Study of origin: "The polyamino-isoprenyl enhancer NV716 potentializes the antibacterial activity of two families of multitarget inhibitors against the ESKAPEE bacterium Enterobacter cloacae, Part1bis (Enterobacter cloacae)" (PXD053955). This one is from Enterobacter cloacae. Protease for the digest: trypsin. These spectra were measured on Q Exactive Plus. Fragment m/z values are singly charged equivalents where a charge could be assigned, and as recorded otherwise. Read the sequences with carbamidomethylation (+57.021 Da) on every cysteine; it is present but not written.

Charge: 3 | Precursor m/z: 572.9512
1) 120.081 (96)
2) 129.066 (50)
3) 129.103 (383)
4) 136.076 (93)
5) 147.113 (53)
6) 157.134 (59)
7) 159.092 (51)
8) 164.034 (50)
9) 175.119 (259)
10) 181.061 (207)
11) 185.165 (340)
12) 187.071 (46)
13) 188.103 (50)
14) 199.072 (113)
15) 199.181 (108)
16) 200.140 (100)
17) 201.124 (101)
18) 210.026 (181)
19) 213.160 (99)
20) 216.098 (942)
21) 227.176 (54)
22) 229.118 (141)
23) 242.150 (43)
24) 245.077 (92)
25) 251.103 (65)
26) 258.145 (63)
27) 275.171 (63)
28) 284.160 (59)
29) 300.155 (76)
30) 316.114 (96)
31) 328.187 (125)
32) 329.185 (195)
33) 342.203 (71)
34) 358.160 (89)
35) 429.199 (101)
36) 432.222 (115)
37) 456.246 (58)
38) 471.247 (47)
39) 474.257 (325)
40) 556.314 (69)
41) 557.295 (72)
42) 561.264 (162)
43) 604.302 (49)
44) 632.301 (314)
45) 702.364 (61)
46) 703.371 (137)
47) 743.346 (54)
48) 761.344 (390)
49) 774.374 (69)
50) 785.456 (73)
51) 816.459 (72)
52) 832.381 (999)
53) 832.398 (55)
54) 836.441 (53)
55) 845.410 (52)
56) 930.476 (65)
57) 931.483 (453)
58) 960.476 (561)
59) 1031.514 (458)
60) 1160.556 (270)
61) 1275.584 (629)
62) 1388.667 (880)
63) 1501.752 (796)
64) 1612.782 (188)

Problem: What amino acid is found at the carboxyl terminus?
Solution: Arginine (R).

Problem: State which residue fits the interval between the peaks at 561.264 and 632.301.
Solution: Observed 71.037, residue mass 71.037, matched to alanine (A).

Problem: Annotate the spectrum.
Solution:
  175.12 y1
  432.22 y3
  561.26 y4
  632.30 y5
  761.34 y6
  832.38 y7
  960.48 y8
  1031.51 y9
  1160.56 y10
  1275.58 y11
  1388.67 y12
  1501.75 y13
  216.10 b2
  329.19 b3
  557.30 b5
  1612.78 y14-NH3
  199.07 b2-NH3
  188.10 a2
  199.18 IL-CO internal
  200.14 AK internal
  201.12 LD-CO internal
  227.18 IL internal
  229.12 LD internal
  242.15 QI internal
  245.08 DE internal
  316.11 DEA internal
  342.20 ILD internal
  358.16 LDE internal
  429.20 LDEA internal
  471.25 ILDE internal

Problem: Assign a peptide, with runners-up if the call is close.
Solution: SQILDEAKAEAEQER, firm

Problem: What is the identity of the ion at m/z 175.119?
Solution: m/z 175.119, ion y1, the last residue (R), charge 1+.

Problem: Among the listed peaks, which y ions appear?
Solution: y1, y3, y4, y5, y6, y7, y8, y9, y10, y11, y12 and y13.

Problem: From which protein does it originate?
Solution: ATP synthase subunit b (atpF, A0A144TNG0), residues 84 to 98.

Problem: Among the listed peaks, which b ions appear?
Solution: b2, b3 and b5.